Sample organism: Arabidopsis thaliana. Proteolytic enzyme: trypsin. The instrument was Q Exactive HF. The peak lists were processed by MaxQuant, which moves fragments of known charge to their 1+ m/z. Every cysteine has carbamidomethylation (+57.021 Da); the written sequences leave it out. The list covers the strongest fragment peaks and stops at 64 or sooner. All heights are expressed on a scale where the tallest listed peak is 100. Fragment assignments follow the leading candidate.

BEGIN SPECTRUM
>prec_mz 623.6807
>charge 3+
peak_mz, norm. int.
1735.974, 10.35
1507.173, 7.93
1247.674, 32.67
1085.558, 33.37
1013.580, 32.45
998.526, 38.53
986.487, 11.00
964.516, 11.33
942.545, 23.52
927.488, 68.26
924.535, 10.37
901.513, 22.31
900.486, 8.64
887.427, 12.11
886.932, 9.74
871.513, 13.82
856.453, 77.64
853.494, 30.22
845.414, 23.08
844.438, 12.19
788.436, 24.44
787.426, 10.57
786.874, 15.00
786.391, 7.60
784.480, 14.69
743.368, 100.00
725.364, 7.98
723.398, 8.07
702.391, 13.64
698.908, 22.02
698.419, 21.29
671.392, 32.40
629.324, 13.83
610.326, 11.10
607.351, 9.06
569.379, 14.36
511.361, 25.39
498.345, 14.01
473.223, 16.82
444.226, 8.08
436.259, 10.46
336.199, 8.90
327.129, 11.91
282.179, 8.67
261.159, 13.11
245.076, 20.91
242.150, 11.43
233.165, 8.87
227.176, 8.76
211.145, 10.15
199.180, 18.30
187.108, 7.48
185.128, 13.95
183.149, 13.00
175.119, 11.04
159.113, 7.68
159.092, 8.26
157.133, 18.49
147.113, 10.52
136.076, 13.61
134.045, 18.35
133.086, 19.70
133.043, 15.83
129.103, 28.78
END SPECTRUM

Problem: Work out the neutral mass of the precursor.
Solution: It comes to 1868.020 Da, via (m/z − 1.00728) × 3.

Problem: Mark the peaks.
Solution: 133.043 = immonium C(cam); 134.045 = y1; 157.133 = internal AL-CO; 185.128 = internal AL; 211.145 = b2-NH3; 245.076 = y2-H2O; 336.199 = b6^2+; 436.259 = b8^2+; 444.226 = internal LGLC; 473.223 = y4; 511.361 = b5; 629.324 = y5; 671.392 = b6; 698.908 = b13^2+; 725.364 = y6-H2O; 743.368 = y6; 784.480 = b7; 853.494 = b8-H2O; 856.453 = y7; 871.513 = b8; 924.535 = b9-H2O; 927.488 = y8; 942.545 = b9; 998.526 = y9; 1013.580 = b10; 1085.558 = y10; 1735.974 = b16

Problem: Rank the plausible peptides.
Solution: KVLGLCLSAALNRPLED
Reliability: confident

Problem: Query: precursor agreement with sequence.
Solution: A theoretical m/z of 623.6803 puts the error at +0.7 ppm.

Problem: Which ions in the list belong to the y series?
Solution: y1, y4, y5, y6, y7, y8, y9 and y10.

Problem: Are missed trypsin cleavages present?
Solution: Total missed: 1 (after K1).